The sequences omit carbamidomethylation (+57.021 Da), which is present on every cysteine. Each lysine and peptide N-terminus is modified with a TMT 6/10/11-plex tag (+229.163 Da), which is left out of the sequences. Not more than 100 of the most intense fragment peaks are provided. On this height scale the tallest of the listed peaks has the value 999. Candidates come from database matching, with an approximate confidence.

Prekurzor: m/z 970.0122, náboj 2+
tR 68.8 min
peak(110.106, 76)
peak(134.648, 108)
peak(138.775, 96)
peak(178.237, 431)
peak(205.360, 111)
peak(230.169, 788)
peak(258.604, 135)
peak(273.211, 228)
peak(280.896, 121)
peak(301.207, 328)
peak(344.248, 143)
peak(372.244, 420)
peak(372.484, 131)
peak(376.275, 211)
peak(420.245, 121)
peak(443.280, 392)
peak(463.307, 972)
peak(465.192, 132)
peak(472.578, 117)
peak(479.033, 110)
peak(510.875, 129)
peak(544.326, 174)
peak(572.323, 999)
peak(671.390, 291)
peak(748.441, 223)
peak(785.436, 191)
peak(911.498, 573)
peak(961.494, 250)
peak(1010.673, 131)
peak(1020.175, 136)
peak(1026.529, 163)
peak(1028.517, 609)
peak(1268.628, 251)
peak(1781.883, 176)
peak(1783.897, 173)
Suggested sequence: AAAEVNQDYGLDSK [almost certain, 99%]
Modified residues: only the fixed ones | Elemental formula: C78[13C]8H137N19[15N]2O29 | Bond coverage: 11 of 13 | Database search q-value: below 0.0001 | Protein match: Fumarate hydratase, mitochondrial (FH, A0ABI7WHS5) | Protein positions: 124-137 | Organism: Felis catus | Precursor neutral mass: 1938.010 Da | Order not shown by the fragments: G10-D12
Assignments: {"b4": 572.323, "y2": 463.307, "whole tag": 230.169, "b8": 1028.517, "y6": 911.498, "b2": 372.244, "b3": 443.280, "b1": 301.207, "b5": 671.390, "y9": 1268.628, "precursor-NH3++": 961.494, "a1": 273.211, "y5": 748.441, "y1": 376.275, "b6": 785.436, "a4": 544.326, "y7": 1026.529, "a2": 344.248}

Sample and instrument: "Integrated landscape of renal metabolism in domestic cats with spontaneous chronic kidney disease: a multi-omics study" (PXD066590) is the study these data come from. This one is from Felis catus. The sample: material: kidney cortex. Digestion: trypsin. Tandem mass spectra were obtained on Orbitrap Fusion Lumos.